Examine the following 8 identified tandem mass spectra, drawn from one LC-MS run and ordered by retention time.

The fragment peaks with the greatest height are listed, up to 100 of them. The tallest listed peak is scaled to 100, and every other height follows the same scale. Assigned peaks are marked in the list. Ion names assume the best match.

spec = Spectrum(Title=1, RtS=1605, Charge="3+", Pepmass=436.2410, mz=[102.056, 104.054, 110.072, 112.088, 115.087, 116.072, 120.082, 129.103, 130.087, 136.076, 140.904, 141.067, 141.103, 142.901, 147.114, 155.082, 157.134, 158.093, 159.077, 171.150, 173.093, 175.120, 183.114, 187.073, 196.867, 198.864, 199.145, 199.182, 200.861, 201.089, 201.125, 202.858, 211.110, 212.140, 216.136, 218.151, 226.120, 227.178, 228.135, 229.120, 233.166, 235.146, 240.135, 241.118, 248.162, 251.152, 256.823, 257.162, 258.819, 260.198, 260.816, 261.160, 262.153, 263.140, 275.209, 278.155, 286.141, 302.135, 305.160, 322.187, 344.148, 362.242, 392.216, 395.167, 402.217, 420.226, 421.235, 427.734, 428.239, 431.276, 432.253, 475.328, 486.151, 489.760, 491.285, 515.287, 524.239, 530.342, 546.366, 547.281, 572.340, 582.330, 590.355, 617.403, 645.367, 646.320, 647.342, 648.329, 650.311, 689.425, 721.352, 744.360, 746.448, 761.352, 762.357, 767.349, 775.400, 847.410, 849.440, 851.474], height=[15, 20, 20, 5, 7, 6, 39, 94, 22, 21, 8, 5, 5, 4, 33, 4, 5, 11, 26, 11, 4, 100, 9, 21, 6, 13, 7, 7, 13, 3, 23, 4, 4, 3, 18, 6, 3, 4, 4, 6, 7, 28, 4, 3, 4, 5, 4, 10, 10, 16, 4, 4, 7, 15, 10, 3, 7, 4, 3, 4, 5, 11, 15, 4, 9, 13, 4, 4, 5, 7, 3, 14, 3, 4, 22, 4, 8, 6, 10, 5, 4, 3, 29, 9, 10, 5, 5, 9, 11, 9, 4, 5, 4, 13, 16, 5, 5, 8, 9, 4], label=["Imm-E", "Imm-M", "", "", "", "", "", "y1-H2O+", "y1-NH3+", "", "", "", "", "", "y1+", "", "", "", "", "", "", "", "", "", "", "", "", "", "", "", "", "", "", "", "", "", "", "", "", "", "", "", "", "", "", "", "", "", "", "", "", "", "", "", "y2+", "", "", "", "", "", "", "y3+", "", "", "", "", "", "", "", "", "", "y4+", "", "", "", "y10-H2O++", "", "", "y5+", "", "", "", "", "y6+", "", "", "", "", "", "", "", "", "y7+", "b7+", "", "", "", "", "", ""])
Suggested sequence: MKETAEAALSKK [90%]

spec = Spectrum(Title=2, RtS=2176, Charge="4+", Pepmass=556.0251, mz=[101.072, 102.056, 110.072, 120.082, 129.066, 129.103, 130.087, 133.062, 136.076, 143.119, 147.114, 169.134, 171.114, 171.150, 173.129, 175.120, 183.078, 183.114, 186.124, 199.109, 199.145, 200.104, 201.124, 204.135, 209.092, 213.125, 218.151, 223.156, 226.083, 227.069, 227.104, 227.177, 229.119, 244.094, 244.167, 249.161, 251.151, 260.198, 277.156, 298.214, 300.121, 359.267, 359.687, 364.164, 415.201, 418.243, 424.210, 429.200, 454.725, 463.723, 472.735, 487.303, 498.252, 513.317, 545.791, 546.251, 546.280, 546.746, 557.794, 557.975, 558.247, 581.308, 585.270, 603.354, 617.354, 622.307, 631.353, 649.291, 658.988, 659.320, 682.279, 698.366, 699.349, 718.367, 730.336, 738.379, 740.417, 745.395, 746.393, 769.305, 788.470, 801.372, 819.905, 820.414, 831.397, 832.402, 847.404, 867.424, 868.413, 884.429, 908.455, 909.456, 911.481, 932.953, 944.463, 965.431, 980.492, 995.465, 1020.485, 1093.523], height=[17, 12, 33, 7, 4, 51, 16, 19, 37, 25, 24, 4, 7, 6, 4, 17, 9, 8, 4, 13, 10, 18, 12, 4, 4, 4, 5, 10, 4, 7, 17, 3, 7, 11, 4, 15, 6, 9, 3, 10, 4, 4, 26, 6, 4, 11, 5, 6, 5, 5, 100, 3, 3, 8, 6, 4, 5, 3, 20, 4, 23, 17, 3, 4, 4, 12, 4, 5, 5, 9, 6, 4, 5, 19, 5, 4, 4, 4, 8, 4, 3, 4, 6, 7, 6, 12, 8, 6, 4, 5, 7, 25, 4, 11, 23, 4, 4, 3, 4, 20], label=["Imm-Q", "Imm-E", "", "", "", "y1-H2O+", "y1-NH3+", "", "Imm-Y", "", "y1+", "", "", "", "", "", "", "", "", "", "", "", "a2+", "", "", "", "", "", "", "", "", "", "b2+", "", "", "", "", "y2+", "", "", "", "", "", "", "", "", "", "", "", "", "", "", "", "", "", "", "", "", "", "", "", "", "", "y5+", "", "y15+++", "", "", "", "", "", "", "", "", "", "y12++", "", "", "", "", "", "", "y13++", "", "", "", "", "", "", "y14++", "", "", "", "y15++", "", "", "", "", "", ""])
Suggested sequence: LDQPEYKEDEQDKQNTLK [90%]

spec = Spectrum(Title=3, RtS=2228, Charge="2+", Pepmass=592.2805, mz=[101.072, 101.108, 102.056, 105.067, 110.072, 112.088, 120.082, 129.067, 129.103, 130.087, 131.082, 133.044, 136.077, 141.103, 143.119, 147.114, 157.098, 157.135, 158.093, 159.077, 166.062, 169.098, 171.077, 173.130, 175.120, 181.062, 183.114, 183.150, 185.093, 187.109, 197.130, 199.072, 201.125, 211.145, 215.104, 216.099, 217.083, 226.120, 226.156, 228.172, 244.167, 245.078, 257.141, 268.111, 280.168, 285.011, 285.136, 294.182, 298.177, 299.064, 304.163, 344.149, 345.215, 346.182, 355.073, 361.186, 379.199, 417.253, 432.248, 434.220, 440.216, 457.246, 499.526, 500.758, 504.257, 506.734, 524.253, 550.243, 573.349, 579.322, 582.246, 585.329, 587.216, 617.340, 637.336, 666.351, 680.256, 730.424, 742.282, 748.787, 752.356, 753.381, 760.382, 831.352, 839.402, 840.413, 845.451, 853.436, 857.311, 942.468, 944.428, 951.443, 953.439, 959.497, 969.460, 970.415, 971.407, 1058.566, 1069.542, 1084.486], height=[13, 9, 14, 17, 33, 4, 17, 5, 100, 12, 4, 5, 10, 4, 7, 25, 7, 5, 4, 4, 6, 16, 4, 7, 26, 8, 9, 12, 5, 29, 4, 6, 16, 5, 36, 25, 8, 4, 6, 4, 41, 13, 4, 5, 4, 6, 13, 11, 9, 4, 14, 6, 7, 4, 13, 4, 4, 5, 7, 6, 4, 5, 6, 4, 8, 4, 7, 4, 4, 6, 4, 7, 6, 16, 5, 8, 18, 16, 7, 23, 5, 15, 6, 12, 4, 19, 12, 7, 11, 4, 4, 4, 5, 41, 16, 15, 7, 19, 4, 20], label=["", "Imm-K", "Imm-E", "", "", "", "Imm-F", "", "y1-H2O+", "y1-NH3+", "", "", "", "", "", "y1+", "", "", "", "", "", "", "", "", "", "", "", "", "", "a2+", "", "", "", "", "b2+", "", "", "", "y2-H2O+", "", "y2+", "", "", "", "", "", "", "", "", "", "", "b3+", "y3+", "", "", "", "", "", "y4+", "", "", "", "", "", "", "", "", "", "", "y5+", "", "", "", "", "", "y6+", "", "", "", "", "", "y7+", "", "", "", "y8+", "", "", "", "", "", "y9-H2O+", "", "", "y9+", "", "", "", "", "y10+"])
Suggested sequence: VDESSSFSTPK [99%]

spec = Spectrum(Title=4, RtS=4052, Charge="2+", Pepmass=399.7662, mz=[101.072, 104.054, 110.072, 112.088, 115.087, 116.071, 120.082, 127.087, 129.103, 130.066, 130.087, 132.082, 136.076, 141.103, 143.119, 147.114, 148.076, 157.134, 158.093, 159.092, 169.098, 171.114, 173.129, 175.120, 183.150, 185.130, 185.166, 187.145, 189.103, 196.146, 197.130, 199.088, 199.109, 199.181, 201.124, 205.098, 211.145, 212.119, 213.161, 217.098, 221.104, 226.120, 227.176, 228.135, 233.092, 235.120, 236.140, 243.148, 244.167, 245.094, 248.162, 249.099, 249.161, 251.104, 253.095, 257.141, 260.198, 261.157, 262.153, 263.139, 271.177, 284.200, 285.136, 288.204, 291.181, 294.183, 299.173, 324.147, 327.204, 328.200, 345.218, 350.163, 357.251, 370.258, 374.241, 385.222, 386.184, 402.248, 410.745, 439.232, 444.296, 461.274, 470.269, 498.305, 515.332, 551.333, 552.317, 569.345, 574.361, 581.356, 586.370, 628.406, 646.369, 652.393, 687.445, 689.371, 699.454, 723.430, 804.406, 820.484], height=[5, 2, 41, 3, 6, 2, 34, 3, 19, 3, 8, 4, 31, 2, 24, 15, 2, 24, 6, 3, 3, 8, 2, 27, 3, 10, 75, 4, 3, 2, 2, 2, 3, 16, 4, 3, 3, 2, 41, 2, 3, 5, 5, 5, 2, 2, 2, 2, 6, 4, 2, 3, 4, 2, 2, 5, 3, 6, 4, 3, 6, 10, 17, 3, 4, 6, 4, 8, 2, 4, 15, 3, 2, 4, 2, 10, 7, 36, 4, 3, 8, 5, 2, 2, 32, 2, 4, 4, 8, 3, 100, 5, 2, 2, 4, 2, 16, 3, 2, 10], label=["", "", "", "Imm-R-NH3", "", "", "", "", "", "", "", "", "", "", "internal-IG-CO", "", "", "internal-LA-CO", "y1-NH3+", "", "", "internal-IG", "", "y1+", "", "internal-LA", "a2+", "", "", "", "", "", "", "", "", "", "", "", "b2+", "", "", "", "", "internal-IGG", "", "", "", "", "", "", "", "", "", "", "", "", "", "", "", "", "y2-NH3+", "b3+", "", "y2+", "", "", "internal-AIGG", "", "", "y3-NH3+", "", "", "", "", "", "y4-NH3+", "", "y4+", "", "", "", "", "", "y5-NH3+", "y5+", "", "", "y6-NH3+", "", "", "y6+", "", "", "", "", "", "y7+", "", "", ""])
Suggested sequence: VLAIGGLR [99%]

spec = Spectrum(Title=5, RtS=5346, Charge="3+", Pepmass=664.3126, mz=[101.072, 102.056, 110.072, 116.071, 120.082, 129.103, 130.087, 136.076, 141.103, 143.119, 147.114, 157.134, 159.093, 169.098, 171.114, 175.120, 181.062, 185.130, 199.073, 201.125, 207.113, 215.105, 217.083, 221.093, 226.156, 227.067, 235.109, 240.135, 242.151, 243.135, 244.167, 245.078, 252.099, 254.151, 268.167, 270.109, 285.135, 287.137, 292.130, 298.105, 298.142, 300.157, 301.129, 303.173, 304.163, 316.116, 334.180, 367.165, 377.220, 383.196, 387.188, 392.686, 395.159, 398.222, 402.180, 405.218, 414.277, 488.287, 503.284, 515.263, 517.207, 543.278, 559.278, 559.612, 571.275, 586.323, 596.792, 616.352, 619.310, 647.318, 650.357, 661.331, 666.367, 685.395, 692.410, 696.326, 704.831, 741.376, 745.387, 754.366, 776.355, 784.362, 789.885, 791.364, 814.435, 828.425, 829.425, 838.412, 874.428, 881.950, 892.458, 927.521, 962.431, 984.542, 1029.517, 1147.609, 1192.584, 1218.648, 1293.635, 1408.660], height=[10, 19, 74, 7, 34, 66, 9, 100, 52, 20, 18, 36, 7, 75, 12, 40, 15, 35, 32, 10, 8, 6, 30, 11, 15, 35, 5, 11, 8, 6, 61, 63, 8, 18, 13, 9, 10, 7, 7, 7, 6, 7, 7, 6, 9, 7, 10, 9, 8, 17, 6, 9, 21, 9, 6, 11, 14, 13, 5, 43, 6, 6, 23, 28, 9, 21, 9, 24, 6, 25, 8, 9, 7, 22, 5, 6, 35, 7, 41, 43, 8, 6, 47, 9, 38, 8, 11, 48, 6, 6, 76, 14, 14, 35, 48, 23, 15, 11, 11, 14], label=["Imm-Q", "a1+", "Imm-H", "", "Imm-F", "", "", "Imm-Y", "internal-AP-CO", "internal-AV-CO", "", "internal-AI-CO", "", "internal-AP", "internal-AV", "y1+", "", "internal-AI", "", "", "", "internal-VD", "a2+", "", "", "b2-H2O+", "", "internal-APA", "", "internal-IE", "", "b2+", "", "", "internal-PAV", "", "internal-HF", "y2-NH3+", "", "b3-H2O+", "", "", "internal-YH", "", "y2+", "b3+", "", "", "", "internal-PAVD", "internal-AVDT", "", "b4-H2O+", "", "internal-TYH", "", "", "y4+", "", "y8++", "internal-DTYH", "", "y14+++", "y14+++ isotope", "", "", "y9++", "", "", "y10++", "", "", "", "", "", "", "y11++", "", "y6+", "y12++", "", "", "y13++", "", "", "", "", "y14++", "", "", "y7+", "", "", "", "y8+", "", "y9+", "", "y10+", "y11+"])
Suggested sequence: EDAPAVDTYHFEQAIER [99%]

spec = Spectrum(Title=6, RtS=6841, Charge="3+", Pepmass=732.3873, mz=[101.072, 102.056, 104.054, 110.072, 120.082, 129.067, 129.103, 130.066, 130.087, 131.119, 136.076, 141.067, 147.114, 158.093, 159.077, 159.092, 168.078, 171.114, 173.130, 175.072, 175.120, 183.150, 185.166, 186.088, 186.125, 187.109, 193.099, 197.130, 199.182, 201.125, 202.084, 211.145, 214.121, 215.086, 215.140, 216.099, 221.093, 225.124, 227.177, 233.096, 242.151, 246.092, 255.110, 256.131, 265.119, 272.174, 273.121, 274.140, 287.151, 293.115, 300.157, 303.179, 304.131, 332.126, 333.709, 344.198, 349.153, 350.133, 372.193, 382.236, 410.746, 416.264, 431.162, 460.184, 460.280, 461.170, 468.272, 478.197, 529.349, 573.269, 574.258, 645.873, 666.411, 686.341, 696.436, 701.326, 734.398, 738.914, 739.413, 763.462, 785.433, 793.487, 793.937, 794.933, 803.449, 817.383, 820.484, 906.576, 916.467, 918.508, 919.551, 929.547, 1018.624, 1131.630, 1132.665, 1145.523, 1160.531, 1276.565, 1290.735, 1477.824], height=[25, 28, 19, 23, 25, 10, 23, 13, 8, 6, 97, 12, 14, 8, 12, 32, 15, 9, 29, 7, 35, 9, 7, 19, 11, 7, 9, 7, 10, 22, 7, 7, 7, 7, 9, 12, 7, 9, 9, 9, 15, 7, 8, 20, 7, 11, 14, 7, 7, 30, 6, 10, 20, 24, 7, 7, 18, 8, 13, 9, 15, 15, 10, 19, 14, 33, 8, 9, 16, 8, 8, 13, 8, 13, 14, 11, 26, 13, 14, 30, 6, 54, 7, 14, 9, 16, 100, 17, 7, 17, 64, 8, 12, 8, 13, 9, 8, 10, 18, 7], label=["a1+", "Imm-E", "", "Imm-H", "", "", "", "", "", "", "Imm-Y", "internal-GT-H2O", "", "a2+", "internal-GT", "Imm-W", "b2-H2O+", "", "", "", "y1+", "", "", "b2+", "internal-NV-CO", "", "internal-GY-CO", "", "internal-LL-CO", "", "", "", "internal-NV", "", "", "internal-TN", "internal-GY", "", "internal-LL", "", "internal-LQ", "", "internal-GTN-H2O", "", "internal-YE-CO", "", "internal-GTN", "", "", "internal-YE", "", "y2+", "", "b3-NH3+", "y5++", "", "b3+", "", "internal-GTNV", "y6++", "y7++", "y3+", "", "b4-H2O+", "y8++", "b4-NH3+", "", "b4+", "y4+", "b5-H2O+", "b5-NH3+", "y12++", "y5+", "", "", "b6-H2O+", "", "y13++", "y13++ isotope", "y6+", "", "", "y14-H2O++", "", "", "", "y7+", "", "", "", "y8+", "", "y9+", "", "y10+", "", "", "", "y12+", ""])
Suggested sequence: QGYELQWGTNVVGPHLLQR [99%]

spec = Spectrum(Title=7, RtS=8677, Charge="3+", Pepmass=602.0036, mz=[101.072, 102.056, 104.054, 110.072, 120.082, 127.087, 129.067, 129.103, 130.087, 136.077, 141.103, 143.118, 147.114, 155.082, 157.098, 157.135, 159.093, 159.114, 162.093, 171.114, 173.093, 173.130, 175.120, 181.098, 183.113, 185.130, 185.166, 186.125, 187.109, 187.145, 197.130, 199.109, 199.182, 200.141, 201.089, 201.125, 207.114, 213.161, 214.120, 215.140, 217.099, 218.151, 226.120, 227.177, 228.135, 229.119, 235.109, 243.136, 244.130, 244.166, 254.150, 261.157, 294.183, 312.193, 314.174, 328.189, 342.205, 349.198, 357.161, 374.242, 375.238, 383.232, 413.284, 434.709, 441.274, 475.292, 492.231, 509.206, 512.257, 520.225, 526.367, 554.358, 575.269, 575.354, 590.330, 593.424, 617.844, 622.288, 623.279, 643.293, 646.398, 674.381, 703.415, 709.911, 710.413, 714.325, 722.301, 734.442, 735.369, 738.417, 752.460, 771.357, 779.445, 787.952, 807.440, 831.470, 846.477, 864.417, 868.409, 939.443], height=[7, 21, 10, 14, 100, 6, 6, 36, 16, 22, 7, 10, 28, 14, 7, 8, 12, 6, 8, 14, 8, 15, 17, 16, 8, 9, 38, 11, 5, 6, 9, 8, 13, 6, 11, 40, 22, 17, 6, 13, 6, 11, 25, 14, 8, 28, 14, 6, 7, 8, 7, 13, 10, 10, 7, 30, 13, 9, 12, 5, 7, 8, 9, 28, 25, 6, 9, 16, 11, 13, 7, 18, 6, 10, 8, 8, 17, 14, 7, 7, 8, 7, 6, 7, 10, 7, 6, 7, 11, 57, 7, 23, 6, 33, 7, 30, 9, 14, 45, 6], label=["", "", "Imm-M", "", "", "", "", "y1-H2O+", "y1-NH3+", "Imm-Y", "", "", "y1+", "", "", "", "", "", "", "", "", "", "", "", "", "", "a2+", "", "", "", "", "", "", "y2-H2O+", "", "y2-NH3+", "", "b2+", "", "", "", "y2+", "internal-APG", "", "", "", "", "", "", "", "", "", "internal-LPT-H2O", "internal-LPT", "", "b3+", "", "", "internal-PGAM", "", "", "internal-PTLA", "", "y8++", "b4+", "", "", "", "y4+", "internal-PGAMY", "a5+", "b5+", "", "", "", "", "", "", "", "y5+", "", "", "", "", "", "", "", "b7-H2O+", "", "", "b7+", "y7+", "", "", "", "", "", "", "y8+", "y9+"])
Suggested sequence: LVDILPTLAPGAMYMAK [90%]
Likely interfering peptide: VELAELTSIGNSLTINK, 3+, precursor 601.34. Ions: b2+ = 229.12; y2+ = 261.16; b3+ = 342.21; y3+ = 374.24; y4+ = 475.29; y8+ = 846.48

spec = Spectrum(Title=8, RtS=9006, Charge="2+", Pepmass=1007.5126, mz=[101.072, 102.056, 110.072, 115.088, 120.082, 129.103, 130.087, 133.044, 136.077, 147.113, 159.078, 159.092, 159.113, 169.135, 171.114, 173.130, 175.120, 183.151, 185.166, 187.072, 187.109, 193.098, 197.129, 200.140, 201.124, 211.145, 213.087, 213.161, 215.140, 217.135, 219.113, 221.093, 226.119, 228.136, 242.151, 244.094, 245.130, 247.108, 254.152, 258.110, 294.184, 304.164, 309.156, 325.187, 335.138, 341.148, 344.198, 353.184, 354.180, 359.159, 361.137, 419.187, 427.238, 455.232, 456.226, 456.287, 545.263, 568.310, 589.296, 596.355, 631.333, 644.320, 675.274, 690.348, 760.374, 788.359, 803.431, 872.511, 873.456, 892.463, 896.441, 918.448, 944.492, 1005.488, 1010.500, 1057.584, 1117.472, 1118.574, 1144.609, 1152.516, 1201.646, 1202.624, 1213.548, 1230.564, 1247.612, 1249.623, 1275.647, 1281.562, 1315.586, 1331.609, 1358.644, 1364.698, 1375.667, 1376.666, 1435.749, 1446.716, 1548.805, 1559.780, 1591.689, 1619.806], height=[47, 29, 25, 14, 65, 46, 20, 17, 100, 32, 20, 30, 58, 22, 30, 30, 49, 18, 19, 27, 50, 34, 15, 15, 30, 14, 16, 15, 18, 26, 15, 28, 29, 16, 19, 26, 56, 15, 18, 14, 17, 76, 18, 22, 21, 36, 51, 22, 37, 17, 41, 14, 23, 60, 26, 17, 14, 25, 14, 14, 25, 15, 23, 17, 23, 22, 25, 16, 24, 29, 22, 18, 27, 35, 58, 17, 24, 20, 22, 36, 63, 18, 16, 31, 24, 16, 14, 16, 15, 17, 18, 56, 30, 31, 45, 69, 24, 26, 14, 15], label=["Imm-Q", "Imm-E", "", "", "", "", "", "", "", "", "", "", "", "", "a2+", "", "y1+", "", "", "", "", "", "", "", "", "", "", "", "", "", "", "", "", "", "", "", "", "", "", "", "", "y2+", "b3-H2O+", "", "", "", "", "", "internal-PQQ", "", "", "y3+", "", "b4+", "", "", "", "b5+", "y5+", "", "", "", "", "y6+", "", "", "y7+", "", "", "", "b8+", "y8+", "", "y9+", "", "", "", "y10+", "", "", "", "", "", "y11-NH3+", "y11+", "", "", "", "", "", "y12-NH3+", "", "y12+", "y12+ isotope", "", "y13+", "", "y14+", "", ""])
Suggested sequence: TPQQIAQELSDLTGLDER [99%]

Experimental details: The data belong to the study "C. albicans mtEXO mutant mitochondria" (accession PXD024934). Source species: Candida albicans. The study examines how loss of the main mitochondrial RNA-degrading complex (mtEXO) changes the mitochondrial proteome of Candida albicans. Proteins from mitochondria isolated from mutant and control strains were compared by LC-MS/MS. Experimental condition: material: isolated mitochondria; extract: FASP trypsin digest. Protease: trypsin. Which instrument and fragmentation? LTQ Orbitrap Elite and HCD.